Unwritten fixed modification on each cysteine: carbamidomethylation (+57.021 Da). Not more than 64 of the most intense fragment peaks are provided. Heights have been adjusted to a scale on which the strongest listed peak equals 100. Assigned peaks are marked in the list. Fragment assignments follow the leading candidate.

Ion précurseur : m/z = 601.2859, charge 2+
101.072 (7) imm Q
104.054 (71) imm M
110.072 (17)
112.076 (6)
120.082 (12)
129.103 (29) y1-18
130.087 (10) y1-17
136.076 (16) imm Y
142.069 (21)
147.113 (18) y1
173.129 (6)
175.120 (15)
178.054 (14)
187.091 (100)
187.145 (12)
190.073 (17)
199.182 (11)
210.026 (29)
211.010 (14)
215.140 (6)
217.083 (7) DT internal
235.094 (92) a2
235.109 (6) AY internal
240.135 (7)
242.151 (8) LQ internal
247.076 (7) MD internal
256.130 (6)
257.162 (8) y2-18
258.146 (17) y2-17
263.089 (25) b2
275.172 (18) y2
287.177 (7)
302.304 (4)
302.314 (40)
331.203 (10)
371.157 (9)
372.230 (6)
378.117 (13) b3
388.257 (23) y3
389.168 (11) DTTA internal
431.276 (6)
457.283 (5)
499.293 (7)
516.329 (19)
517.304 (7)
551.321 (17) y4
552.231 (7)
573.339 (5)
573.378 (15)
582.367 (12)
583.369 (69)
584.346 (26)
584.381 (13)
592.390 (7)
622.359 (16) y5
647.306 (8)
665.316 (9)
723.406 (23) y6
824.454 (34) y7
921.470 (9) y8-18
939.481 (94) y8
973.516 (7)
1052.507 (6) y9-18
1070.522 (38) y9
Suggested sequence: MMDTTAYLQK, very strong, 99%
PTMs: none
Calculated monoisotopic mass: 1200.5519 Da
Precursor error: +4.5 ppm
Share of listed intensity explained: 51%
Backbone bonds with an ion: 9 of 9
Protein's organism: Bos taurus
Order not fixed by the main ion series: none

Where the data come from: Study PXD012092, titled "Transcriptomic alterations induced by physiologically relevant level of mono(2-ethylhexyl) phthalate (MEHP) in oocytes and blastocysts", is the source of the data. Species: Bos taurus. Digestion enzyme: trypsin. Spectrometer: Q Exactive.